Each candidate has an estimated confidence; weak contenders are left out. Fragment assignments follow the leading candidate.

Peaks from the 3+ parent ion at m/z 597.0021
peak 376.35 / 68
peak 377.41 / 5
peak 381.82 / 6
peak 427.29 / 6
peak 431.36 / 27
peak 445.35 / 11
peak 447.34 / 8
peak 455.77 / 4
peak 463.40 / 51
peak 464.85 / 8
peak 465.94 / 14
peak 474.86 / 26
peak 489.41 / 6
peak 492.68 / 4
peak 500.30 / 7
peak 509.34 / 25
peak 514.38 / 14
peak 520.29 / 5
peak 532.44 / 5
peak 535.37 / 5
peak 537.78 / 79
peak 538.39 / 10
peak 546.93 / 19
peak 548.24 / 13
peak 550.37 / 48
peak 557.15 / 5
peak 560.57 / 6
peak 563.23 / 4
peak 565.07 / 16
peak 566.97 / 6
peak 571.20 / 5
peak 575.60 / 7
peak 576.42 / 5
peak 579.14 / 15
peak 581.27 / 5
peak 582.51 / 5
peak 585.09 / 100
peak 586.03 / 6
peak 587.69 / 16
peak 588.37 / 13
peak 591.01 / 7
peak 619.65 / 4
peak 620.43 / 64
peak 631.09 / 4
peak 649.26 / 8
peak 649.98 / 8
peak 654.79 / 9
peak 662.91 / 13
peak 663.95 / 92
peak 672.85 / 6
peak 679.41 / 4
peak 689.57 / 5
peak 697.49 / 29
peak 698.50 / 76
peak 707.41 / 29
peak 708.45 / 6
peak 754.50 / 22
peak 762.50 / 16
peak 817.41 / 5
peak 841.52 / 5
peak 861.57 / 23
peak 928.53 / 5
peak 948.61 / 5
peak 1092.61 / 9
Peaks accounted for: {"y1": 376.35, "y1 13C": 377.41, "b6++": 431.36, "y2-H2O": 445.35, "y2": 463.40, "y7++": 464.85, "b7-H2O++": 465.94, "b7++": 474.86, "b8-H2O++": 509.34, "y8++": 514.38, "y3-H2O": 532.44, "b9-H2O++": 537.78, "b9++": 546.93, "y3": 550.37, "b10++": 620.43, "b11++": 663.95, "y4": 697.49, "b12-H2O++": 698.50, "b12++": 707.41, "y5": 754.50, "b5": 762.50, "y6": 841.52, "b6": 861.57, "y7": 928.53, "b7": 948.61, "b9": 1092.61}
Peptide call: [+229.1629]-GQAYIVSSGFSSK[+229.1629]
ID confidence: almost certain, 99%
PTMs: a TMT 6/10/11-plex tag on the N-terminus and a TMT 6/10/11-plex tag on K13 | Chemical formula: C75[13C]8H131N17[15N]2O24 | Monoisotopic mass: 1787.9823 Da | Explained intensity: 68% | Bonds covered: 8 of 12 | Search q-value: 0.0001 | From protein: 52 kDa repressor of the inhibitor of the protein kinase (THAP12, O43422) | Residues: 327-339 | Protein's organism: Homo sapiens | Precursor neutral mass: 1787.984 Da

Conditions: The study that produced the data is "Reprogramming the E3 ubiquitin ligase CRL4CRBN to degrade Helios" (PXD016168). Source species: Homo sapiens. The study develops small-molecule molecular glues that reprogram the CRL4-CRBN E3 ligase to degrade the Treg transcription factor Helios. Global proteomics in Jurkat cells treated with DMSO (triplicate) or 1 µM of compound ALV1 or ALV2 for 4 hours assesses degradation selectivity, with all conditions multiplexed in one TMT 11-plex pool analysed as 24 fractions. Sample details: run type: fraction series; strain: Jurkat; material: cells; health: T-cell acute lymphoblastic leukemia cell line; time: 4 hours; tmt channels: vehicle (DMSO) x3, ALV1 1 µM, ALV2 1 µM; fraction: 10. Proteins were proteolysed with trypsin. The instrument in this experiment was Orbitrap Fusion Lumos; ions were fragmented by CID. Fragment m/z values are accurate only to about 0.5.